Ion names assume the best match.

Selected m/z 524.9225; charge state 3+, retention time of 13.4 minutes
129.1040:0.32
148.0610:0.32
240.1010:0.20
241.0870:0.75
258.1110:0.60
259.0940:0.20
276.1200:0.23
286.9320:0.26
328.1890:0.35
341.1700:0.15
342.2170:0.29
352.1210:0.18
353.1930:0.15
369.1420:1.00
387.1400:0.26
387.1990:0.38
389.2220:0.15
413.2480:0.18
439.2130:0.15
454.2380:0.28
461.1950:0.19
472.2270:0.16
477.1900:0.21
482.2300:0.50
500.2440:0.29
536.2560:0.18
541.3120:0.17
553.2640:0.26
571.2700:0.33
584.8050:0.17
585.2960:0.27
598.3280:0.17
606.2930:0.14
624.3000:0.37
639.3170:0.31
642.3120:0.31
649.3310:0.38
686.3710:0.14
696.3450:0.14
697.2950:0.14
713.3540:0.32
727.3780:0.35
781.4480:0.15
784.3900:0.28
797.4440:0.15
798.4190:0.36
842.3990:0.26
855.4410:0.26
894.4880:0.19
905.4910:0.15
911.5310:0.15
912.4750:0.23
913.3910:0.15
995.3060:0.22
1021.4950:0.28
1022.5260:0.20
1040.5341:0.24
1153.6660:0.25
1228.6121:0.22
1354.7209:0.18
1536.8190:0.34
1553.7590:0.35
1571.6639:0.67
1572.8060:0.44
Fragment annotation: 148.0610 -> y1, 276.1200 -> y2, 259.0940 -> b2, 387.1400 -> b3, 500.2440 -> b4, 571.2700 -> b5, 642.3120 -> b6, 713.3540 -> b7, 912.4750 -> b9, 1040.5341 -> b10, 584.8050 -> b11++, 649.3310 -> b12++, 258.1110 -> y2-H2O, 842.3990 -> y7-H2O, 585.2960 -> y11-NH3++, 241.0870 -> b2-H2O, 369.1420 -> b3-H2O, 482.2300 -> b4-H2O, 553.2640 -> b5-H2O, 624.3000 -> b6-H2O, 696.3450 -> b7-NH3, 894.4880 -> b9-H2O, 1022.5260 -> b10-H2O, 342.2170 -> internal-AAAK
Candidate sequences: {"EEQLAAAKAQQEQE": "secure"}
Elemental formula: C64H105N19O27
Monoisotopic mass: 1571.7427 Da
Matched intensity: 46%
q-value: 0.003
Measured neutral mass: 1571.746 Da
Order taken from the database: K8-A9

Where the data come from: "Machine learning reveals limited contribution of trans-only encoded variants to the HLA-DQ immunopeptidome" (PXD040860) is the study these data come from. Taxonomy: Homo sapiens. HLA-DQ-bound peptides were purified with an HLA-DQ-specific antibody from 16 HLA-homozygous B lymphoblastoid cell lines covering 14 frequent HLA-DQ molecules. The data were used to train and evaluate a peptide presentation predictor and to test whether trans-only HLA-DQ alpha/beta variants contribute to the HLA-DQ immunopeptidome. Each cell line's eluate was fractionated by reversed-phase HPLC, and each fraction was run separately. Sample conditions: run type: fraction series; strain: IHW09043; material: HLA-homozygous B lymphoblastoid cells; medium: RPMI with 15% fetal bovine serum and sodium pyruvate; extract: HLA-DQ-bound peptides (SPVL3 antibody affinity eluate); fraction: RP-HPLC fraction 15. No protease step here; the peptides were measured undigested. Instrument: TripleTOF 5600.